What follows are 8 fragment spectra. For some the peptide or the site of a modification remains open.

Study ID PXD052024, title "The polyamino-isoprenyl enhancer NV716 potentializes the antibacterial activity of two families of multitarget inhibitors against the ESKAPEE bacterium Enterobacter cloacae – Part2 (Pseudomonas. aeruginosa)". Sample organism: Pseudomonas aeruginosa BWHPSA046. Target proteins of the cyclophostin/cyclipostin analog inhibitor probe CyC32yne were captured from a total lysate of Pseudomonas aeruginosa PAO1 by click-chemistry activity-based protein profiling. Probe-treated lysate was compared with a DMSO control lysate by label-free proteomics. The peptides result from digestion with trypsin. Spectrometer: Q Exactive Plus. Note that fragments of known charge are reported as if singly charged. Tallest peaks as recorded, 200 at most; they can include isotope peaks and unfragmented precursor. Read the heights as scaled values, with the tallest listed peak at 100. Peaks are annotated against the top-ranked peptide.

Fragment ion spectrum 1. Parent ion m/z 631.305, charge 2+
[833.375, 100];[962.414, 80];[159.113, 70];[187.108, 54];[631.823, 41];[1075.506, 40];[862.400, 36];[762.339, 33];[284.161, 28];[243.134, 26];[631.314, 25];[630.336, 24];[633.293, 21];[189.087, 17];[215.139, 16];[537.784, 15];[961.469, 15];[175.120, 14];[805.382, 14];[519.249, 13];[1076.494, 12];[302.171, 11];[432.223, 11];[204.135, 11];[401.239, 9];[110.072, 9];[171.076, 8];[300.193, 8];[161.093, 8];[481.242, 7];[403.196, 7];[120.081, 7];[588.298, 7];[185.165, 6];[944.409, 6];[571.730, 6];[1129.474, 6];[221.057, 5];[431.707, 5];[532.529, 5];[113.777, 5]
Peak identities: 175.120 y1 +R, 432.223 y3 +AE[Carbamidomethyl], 519.249 y4 +S, 633.293 y5 +N, 762.339 y6 +E, 833.375 y7 +A, 962.414 y8 +E, 1075.506 y9 +L, 187.108 b2 +SV, 300.193 b3 +L, 944.409 y8-H2O, 159.113 a2, 215.139 internal-LE-CO, 243.134 internal-LE
Call: SVLEAENSAE[Carbamidomethyl]R (75%); else something else (25%)

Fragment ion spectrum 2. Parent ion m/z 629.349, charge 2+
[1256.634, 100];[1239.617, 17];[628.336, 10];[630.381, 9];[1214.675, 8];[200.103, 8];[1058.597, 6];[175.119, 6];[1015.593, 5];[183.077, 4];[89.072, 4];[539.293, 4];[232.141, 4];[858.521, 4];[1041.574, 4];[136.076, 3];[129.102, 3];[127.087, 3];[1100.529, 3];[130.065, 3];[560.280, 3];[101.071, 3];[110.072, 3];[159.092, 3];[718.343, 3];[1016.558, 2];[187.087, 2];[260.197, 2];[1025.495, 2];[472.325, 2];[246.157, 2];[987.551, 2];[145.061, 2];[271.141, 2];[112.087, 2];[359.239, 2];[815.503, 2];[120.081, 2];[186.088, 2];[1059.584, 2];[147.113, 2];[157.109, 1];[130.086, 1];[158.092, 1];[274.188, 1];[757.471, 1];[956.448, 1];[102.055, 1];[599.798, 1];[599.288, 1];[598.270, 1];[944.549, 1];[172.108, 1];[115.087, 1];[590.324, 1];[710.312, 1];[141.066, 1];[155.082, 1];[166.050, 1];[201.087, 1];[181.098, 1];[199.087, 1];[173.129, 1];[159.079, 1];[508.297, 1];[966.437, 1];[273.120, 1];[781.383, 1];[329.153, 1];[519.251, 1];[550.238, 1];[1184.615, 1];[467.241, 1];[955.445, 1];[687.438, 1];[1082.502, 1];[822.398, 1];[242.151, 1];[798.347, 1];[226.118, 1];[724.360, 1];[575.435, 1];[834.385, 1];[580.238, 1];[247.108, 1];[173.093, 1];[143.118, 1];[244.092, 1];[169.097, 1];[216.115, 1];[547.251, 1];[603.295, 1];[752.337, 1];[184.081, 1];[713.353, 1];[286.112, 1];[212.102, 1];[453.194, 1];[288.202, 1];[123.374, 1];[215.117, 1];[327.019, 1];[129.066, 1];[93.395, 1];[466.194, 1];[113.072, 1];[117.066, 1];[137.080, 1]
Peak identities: 175.119 y1 +R, 246.157 y2 +A, 359.239 y3 +L, 472.325 y4 +I, 757.471 y6 +NK[Carbamyl], 858.521 y7 +T, 987.551 y8 +E, 1058.597 y9 +A, 200.103 b2 +AQ, 271.141 b3 +A, 157.109 y1-H2O, 158.092 y1-NH3, 1041.574 y9-NH3, 183.077 b2-NH3, 172.108 a2, 101.071 imm. Q, 102.055 imm. E, 112.087 imm. R-NH3, 184.081 b2-NH3 M+1
Call: AQAETNK[Carbamyl]ILAR (90%)
Intensity explained: 17%
Protein's organism: Pseudomonas aeruginosa
Order not shown by the fragments: A1-Q2, N6-K7

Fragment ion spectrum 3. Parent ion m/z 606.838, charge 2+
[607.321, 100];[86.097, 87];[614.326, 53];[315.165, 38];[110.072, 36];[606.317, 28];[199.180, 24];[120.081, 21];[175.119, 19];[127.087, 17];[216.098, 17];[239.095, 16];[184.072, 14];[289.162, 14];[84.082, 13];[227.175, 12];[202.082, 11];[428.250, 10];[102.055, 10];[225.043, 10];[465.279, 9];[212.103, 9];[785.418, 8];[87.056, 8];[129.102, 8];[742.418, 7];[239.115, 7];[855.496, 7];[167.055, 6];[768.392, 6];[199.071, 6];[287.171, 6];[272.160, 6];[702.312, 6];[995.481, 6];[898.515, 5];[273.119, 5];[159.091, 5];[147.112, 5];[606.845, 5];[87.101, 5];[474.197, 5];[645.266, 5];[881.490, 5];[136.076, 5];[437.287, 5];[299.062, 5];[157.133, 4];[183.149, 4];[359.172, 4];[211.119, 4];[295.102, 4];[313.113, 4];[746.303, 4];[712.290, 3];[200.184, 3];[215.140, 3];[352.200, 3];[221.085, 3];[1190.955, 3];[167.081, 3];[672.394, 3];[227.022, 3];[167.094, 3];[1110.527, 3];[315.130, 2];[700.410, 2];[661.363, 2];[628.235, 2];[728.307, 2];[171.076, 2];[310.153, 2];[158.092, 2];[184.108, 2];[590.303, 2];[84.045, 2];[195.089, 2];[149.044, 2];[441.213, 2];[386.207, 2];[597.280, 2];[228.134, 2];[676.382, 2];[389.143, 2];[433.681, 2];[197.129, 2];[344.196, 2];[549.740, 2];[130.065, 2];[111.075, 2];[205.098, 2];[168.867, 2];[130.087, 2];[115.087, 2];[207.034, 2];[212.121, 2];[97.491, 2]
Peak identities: 147.112 y1 +K, 785.418 y8, 898.515 y9 +L, 202.082 b2 +[Carbamyl]-AS, 315.165 b3 +I, 428.250 b4 +L, 129.102 y1-H2O, 130.087 y1-NH3, 768.392 y8-NH3, 881.490 y9-NH3, 184.072 b2-H2O, 87.056 a1, 287.171 a3, 84.082 imm. K-NH3, 86.097 imm. L/I, 87.101 imm. L/I M+1
Call: [Carbamyl]-ASILADPAGARK (25%); else something else (75%)

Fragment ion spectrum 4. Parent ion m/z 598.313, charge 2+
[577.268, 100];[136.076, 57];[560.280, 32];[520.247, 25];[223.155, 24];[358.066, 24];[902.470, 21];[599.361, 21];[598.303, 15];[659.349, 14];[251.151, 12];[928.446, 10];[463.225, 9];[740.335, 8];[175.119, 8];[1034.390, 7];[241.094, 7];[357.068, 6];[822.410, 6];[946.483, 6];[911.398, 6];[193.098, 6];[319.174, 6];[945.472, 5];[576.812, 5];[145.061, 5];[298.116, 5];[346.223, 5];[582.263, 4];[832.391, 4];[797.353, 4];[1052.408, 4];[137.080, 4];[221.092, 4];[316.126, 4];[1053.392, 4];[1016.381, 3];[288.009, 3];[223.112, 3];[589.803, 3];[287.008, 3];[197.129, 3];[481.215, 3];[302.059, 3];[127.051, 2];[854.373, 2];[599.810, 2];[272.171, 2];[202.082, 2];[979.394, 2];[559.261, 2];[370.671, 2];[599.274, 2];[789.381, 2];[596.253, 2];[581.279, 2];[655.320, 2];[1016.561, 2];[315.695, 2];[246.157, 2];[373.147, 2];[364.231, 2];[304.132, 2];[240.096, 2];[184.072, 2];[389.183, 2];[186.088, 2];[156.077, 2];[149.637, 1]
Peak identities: 175.119 y1 +R, 346.223 y2 +K[Carbamyl], 832.391 y7, 945.472 y8 +I, 251.151 b2 +HI, 364.231 b3 +I, 928.446 y8-NH3, 223.155 a2, 589.803 prec-NH3^2, 946.483 y8 M+1
Call: HIIGQDDAK[Carbamyl]R (30%); else something else (70%)

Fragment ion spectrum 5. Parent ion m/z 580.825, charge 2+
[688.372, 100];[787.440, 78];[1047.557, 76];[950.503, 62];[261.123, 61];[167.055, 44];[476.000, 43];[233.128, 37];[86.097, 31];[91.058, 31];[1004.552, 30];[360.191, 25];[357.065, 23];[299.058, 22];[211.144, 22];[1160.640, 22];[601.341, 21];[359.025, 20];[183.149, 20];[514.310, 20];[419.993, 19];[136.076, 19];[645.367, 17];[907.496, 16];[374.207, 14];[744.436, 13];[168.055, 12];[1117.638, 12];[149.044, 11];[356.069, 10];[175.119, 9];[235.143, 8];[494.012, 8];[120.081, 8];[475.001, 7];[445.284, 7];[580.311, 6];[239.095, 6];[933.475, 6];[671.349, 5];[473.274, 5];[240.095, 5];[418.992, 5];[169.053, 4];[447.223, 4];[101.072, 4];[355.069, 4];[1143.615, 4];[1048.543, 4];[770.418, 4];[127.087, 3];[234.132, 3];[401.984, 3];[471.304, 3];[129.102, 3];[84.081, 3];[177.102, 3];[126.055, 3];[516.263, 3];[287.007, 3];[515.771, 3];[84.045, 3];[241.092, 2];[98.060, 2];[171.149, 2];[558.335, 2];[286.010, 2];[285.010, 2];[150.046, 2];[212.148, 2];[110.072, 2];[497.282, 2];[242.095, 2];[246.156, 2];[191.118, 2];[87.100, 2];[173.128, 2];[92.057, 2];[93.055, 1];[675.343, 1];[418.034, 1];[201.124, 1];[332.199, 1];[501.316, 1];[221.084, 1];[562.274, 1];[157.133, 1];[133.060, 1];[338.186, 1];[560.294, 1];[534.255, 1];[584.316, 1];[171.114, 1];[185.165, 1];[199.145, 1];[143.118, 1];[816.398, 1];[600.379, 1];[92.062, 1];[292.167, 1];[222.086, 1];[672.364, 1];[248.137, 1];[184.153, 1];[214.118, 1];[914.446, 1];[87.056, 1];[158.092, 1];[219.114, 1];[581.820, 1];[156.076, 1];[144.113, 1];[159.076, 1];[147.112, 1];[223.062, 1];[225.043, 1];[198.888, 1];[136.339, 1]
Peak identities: 175.119 y1 +R, 246.156 y2 +A, 514.310 y4 +PK[Carbamyl], 601.341 y5 +S, 688.372 y6 +S, 787.440 y7 +V, 950.503 y8 +Y, 1047.557 y9 +P, 211.144 b2 +IP, 374.207 b3 +Y, 473.274 b4 +V, 158.092 y1-NH3, 497.282 y4-NH3, 584.316 y5-NH3, 292.167 y5-H2O^2, 671.349 y6-NH3, 770.418 y7-NH3, 933.475 y8-NH3, 515.771 y9-NH3^2, 183.149 a2, 445.284 a4, 1160.640 prec, 233.128 internal-PY-CO, 261.123 internal-PY, 360.191 internal-PYV, 447.223 internal-PYVS, 534.255 internal-PYVSS, 86.097 imm. L/I, 136.076 imm. Y, 87.100 imm. L/I M+1, 184.153 a2 M+1, 212.148 b2 M+1, 234.132 internal-PY-CO M+1
Call: IPYVSSPK[Carbamyl]AR (90%)
Intensity explained: 58%
Protein's organism: Pseudomonas aeruginosa
Order not shown by the fragments: P7-K8

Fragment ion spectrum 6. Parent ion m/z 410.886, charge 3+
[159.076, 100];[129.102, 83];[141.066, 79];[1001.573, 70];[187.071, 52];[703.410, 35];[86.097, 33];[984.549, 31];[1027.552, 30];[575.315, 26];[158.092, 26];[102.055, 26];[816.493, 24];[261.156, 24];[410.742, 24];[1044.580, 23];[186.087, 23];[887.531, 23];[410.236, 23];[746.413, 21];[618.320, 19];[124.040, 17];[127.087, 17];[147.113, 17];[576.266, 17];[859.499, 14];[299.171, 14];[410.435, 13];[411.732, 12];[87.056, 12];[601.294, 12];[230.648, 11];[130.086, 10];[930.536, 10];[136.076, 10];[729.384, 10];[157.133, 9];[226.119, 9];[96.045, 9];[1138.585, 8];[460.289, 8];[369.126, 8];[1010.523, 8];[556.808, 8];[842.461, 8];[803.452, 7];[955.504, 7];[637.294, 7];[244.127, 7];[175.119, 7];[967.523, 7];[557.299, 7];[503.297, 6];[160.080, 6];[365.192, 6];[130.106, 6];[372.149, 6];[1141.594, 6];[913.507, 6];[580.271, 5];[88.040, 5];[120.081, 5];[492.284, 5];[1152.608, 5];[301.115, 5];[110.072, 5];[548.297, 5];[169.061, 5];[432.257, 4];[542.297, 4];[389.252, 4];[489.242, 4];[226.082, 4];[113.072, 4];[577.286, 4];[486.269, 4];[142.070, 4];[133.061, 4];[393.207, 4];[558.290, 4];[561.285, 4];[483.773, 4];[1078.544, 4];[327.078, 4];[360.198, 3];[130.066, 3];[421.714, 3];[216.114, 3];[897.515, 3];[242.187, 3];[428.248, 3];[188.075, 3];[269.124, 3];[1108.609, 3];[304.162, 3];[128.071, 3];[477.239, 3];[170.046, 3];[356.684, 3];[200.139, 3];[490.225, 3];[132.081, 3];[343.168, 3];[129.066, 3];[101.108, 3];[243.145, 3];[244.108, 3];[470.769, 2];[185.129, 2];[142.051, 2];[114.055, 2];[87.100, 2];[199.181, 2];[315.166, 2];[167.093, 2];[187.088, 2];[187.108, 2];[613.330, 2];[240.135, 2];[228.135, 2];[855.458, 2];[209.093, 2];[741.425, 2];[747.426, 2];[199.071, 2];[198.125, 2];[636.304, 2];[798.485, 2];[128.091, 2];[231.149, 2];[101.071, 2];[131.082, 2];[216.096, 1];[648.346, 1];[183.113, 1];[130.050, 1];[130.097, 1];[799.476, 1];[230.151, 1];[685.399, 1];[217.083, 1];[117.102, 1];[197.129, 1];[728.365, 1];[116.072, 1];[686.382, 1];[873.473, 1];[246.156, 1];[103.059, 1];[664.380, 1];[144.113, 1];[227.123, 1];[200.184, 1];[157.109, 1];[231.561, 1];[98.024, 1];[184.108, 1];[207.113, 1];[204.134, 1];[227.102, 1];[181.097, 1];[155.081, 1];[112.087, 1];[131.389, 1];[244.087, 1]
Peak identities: 147.113 y1 +K, 261.156 y2 +N, 131.082 y2^2, 389.252 y3 +K, 460.289 y4 +A, 230.648 y4^2, 575.315 y5 +D, 746.413 y6 +K[Carbamyl], 859.499 y7 +L, 930.536 y8 +A, 1044.580 y9 +N, 187.071 b2 +GE, 301.115 b3 +N, 372.149 b4 +A, 129.102 y1-H2O, 130.086 y1-NH3, 243.145 y2-H2O, 244.127 y2-NH3, 557.299 y5-H2O, 558.290 y5-NH3, 729.384 y6-NH3, 913.507 y8-NH3, 1027.552 y9-NH3, 169.061 b2-H2O, 477.239 b9-NH3^2, 159.076 a2, 299.171 internal-NAL, 315.166 internal-DAK, 486.269 internal-K[Carbamyl]DAK, 86.097 imm. L/I, 87.056 imm. N, 88.040 imm. D, 101.108 imm. K, 102.055 imm. E, 87.100 imm. L/I M+1, 103.059 imm. E M+1, 160.080 a2 M+1, 188.075 b2 M+1, 231.149 y4^2 M+1
Call: GENALK[Carbamyl]DAKNK (70%); else GENALKDAK[Carbamyl]NK (20%); else something else (10%)
Protein's organism: Homo sapiens

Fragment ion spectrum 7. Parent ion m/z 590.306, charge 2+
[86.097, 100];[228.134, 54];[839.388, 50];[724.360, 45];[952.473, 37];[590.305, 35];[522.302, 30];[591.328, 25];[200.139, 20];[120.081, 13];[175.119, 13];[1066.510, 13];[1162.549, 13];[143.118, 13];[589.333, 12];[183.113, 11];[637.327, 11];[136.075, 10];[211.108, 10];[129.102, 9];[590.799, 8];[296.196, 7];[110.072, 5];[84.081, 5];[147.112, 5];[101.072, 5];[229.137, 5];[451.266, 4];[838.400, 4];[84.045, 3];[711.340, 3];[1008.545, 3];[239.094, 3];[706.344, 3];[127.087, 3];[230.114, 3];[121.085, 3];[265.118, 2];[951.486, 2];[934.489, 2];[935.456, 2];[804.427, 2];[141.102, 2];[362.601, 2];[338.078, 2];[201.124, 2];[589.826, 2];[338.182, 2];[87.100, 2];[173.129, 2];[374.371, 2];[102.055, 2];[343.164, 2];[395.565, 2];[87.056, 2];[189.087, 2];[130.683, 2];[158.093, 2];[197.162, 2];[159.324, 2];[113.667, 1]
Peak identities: 175.119 y1 +R, 338.182 y2 +Y, 451.266 y3 +L, 522.302 y4 +A, 637.327 y5 +N[Deamidated], 724.360 y6 +S, 839.388 y7 +D, 952.473 y8 +I, 1066.510 y9 +N, 228.134 b2 +IN, 158.093 y1-NH3, 706.344 y6-H2O, 211.108 b2-NH3, 200.139 a2, 590.305 prec^2, 86.097 imm. L/I, 87.056 imm. N, 136.075 imm. Y, 87.100 imm. L/I M+1, 229.137 b2 M+1
Call: INIDSN[Deamidated]ALYR (99%)
Intensity explained: 70%
Protein's organism: Pseudomonas aeruginosa
Order not shown by the fragments: none

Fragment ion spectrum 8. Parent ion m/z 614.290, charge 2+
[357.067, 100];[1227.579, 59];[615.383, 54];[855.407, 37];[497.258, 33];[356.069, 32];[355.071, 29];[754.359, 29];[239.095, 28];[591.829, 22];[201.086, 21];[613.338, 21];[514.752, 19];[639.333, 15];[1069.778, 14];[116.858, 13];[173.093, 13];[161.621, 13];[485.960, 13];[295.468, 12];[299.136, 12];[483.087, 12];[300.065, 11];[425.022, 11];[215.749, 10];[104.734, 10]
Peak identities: 497.258 y3 +H[Carbamidomethyl]QR, 639.333 y5 +AA, 754.359 y6 +D, 855.407 y7 +T, 201.086 b2 +AE, 173.093 a2
Call: AETATDAAH[Carbamidomethyl]QR (70%); else something else (30%)